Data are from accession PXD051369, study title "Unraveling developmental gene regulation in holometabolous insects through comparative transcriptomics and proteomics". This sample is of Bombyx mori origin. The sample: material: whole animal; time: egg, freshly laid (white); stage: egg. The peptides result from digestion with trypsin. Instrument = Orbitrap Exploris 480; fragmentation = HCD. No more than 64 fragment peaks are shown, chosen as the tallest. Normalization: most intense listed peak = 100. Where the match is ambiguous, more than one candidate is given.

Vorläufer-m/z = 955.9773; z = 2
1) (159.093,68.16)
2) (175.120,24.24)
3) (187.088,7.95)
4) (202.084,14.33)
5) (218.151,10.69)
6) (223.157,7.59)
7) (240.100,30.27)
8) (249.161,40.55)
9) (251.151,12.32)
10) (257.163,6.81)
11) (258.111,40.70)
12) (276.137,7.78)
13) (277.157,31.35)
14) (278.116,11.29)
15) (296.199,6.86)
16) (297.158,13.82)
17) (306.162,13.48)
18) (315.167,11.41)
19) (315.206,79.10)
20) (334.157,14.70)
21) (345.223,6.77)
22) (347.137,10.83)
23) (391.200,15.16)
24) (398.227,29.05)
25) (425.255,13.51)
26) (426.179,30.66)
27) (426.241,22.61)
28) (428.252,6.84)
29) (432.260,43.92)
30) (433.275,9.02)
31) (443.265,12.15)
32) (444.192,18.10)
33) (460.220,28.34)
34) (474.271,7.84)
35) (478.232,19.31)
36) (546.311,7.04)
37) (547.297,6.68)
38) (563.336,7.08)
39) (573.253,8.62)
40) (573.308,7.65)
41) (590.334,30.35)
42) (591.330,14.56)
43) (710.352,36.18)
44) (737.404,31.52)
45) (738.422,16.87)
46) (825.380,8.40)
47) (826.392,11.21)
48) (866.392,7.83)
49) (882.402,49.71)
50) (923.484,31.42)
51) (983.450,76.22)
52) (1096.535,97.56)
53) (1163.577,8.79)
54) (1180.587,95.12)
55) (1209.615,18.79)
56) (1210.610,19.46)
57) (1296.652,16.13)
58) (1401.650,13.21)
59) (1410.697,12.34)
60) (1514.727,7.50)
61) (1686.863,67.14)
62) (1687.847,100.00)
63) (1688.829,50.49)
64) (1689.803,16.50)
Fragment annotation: 257.16: y(2)-H2O; 398.23: b(3); 460.22: y(8)-NH3++; 474.27: y(4)
Matches:
1. FLHLADYDAYVEAQQK: uncertain
2. QEIEQHGRSGPAKTSER isolated at M+1: outside chance
More than one peptide fits the precursor and some of the fragments.
Precursor neutral mass: 1909.940 Da